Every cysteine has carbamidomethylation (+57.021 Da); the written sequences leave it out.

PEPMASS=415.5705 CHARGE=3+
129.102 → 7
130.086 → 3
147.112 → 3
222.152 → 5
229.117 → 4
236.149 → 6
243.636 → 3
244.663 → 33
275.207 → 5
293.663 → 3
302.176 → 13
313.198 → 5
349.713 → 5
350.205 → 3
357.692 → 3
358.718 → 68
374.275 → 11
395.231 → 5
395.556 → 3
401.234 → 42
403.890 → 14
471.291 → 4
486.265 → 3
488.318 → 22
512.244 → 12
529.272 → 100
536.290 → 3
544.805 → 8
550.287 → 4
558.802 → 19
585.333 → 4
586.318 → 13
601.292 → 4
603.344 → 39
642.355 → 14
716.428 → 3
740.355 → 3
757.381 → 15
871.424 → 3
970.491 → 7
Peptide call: [Carbamyl]-LRSEIDNVKK (confidence 90%)
PTMs: carbamylation on the N-terminus
Molecular formula: C52H93N17O18
Monoisotopic mass: 1243.6884 Da
Error: +1.0 ppm
Share of listed intensity explained: 81%
Backbone bonds with an ion: 8 of 9
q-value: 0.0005
Measured neutral mass: 1243.690 Da
Peak identities: b4 (529.272), y6 2+ (358.718), y5 (603.344), y4 2+ (244.663), y4 (488.318), b6 (757.381), b5 (642.355), y5 2+ (302.176), y5-NH3 (586.318), b4-NH3 (512.244), y3 (374.275), y9 2+ (544.805), b8 (970.491), a1 (129.102), y4-NH3 2+ (236.149), y6-H2O 2+ (349.713), b2 (313.198), y2 (275.207), y4-NH3 (471.291), y5-H2O (585.333), internal ID (229.117), y6 (716.428), y1 (147.112), internal RSEI (486.265), y5-NH3 2+ (293.663), y1-NH3 (130.086), b6-NH3 (740.355), y6-NH3 2+ (350.205), b7 (871.424), y9-NH3 2+ (536.290)

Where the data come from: In terms of species, the sample is from Mus musculus. The sample: genotype: humanized sickle cell disease (Townes); material: urinary exosomes. enzyme=trypsin. The instrument was LTQ Orbitrap, and the fragmentation method was CID.